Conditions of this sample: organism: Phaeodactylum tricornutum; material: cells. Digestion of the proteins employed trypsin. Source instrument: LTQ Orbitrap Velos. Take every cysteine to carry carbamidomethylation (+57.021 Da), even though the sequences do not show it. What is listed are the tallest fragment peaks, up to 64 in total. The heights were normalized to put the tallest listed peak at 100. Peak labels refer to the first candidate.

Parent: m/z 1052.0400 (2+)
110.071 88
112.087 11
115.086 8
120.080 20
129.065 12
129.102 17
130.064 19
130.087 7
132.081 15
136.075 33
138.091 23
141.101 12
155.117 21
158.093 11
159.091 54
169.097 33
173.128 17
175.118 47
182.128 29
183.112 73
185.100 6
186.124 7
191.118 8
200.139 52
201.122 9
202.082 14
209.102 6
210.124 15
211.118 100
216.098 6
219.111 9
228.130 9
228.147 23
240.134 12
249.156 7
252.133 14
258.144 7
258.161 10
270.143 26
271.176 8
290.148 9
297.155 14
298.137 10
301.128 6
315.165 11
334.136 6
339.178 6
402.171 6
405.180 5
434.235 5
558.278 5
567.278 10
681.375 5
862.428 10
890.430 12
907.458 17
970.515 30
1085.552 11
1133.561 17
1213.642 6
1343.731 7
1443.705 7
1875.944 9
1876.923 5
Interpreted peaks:
175.118	y1+ +R
681.375	y5+
970.515	y8+ +AFA
1085.552	y9+ +D
1213.642	y10+ +K
1443.705	y12+ +TE
1875.944	y16+
228.147	b2+ +AR
890.430	b8+
1133.561	b10+ +KD
567.278	b10++
158.093	y1-NH3+
271.176	y2-NH3+
434.235	y3-NH3+
211.118	b2-NH3+
558.278	b10-H2O++
252.133	int PAT-H2O
270.143	int PAT
290.148	int AFA
315.165	int KDA
405.180	int DAFA
112.087	imm. R-NH3
120.080	imm. F
136.075	imm. Y
Best hit: ARPATYTEKDAFAMVYLR
Probability correct: 90%
Modifications: none; Monoisotopic mass: 2102.0619 Da; Precursor error: +1.7 ppm; Explained intensity: 39%; Backbone bonds with an ion: 7 of 17; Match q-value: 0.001; Residues whose order the peaks leave open: A1-R2, P3-Y6, T7-E8, A11-A13, M14-L17